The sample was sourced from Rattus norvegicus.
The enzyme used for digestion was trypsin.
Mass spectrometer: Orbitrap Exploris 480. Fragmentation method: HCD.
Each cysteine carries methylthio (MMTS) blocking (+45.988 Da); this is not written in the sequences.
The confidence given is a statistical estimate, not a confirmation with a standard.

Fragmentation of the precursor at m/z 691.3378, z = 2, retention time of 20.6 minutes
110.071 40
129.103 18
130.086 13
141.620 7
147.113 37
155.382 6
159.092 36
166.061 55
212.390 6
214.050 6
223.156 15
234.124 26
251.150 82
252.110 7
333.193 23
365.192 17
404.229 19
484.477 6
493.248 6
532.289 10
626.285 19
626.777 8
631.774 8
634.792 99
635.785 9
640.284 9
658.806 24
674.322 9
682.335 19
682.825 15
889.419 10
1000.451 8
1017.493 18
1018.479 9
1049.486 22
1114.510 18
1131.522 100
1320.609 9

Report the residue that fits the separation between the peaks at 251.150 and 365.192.
gap=114.042; residue=asparagine (N); residue mass=114.043

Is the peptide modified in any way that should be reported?
No, none.

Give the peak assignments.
{"y1 +K": 147.113, "y2 +W": 333.193, "y3 +A": 404.229, "y4 +Q": 532.289, "y7 +NNE": 889.419, "y9 +NQ": 1131.522, "y10²⁺ +H": 634.792, "b2 +IH": 251.150, "b3 +N": 365.192, "b4 +Q": 493.248, "b9": 1049.486, "y1-H2O": 129.103, "y1-NH3": 130.086, "y8-NH3": 1000.451, "y10-NH3²⁺": 626.285, "a2": 223.156, "precursor-H2O²⁺": 682.335, "precursor-NH3²⁺": 682.825, "int. HN": 252.110, "Imm-H": 110.071, "Imm-W": 159.092}

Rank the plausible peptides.
IHNQNNEQAWK
Conf.: confident
Other possibilities: none

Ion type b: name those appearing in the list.
b2, b3, b4 and b9.